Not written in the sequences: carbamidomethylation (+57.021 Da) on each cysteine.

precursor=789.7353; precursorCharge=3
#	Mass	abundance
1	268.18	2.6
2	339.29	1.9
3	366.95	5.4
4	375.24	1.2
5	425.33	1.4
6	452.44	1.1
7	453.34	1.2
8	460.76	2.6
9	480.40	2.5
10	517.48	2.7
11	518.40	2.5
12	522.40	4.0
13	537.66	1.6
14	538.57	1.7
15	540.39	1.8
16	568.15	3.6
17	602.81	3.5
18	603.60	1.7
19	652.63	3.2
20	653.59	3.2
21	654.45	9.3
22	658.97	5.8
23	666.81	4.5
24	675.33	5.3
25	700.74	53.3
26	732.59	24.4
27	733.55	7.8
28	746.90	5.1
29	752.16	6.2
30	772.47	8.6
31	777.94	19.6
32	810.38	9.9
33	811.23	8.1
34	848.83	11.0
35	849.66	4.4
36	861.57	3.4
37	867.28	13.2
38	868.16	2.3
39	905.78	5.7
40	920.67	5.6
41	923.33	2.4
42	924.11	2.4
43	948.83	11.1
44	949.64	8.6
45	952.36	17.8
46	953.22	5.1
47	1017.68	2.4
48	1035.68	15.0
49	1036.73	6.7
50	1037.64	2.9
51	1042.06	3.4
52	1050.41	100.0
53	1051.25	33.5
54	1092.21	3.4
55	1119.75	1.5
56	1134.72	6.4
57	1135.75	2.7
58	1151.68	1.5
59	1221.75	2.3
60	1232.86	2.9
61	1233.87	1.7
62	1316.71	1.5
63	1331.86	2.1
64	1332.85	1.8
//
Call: EFGHSLGHGIGLEIHEGPMLAR(+10)
Certainty: firm, 99%
Modified residues: a heavy SILAC label on R22 | Monoisotopic mass: 2366.1829 Da | Precursor mass error: +0.5 ppm | Bond coverage: 7 of 21 | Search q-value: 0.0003 | From protein: Proline dipeptidase (NWMN_1434, A0A0H3KCW8) | Position in protein: 279-300 | Measured neutral mass: 2366.184 Da
Peak labels:
517.48  y9 2+
654.45  y6
752.16  y14 2+
848.83  b16-H2O 2+ or y16 2+
905.78  y17 2+
920.67  y8
1035.68  b10
1036.73  b10 13C
1092.21  b21 2+

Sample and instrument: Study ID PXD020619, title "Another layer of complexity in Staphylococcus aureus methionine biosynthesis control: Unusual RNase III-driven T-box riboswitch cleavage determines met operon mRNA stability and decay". Organism(s): Staphylococcus aureus subsp. aureus str. Newman. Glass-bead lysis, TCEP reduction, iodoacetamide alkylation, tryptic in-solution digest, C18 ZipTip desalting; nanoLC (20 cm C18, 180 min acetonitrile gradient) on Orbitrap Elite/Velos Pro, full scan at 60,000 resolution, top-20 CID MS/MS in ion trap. Sample conditions: strain: Newman; material: cells; medium: chemically defined medium without methionine; treatment: methionine addition after methionine deprivation; dose: 10 mM methionine. The protease used was trypsin. The fragment scans are low resolution (about ±0.5 m/z).